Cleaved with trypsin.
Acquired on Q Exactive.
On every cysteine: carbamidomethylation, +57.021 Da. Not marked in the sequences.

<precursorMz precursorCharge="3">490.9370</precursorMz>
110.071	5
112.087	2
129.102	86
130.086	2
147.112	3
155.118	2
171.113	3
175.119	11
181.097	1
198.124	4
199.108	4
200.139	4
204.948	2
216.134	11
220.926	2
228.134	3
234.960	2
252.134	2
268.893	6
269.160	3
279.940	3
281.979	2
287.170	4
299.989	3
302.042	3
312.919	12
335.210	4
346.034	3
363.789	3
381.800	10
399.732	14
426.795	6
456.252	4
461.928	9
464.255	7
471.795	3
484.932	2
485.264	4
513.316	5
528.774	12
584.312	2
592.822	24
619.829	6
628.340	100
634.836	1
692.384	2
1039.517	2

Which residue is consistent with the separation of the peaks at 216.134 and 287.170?
A gap of 71.036 fits alanine (A), residue mass 71.037.

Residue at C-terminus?
Arginine, i.e. R.

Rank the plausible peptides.
  SKAKEEERPQIR [secure, 99%]

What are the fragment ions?
  175.119 y1
  513.316 y4
  335.210 y5++
  399.732 y6++
  464.255 y7++
  528.774 y8++
  592.822 y9++
  628.340 y10++
  692.384 y11++
  461.928 y11+++
  216.134 b2
  287.170 b3
  1039.517 y8-NH3
  584.312 y9-NH3++
  619.829 y10-NH3++
  198.124 b2-H2O
  199.108 b2-NH3
  269.160 b3-H2O
  484.932 p-H2O+++
  485.264 p-NH3+++
  200.139 internal-KA
  112.087 imm. R-NH3